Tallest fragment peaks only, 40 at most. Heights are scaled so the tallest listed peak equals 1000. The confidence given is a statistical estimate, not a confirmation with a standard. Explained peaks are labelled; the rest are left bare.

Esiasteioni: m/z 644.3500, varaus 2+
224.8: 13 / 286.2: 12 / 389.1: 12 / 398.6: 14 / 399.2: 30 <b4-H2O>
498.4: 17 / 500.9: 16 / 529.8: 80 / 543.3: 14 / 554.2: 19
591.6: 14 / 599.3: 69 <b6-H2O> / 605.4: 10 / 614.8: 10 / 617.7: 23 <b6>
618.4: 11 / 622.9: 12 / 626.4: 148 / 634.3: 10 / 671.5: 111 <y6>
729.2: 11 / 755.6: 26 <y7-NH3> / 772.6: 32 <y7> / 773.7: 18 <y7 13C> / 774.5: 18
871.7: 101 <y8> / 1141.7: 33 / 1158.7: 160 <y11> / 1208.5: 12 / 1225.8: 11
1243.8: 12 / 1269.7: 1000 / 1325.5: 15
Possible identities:
#1 ETGEVTPGKLEK: 99%
PTMs: none | Calculated monoisotopic mass: 1286.6718 Da | Mass error: +10.6 ppm | Matched intensity: 27% | Cleavages seen: 4 of 11 | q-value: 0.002 | Source protein: alcohol dehydrogenase (had, A0A975GQ62) | Protein's organism: Desulfonema magnum | Order not shown by the fragments: T2-E4, P7-K12

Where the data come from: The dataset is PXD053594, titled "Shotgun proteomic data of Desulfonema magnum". The material is from Desulfonema magnum str. Montpellier. Recorded for this sample: material: cells; medium: propionate; extract: whole-cell lysate, in-solution tryptic digest (shotgun). Enzyme used for proteolysis: trypsin. What were the spectra measured on? Bruker Daltonics amaZon series. Fragments were measured at unit resolution, so match them within 0.5 m/z.